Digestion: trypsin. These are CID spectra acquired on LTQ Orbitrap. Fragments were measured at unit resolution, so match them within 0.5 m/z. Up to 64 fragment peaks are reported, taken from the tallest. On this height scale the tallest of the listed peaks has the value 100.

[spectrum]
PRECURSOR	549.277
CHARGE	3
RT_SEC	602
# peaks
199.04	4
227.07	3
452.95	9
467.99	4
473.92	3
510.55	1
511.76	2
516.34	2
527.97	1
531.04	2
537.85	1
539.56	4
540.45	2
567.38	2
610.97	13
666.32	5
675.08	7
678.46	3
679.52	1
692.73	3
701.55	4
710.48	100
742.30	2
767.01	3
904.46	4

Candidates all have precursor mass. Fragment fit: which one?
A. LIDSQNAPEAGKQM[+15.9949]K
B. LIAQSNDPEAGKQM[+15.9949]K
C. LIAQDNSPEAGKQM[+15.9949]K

Choice B, LIAQSNDPEAGKQM[+15.9949]K.

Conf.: 0.99
Annotated peaks: a2 = 199.04, b2 = 227.07, y8^2+ = 452.95, y13^3+ = 473.92, y10^2+ = 567.38, y11^2+ = 610.97, y12^2+ = 675.08, y6 = 678.46, y6 M+1 = 679.52, y13^2+ = 710.48, b7 = 742.30, y14^2+ = 767.01, y8 = 904.46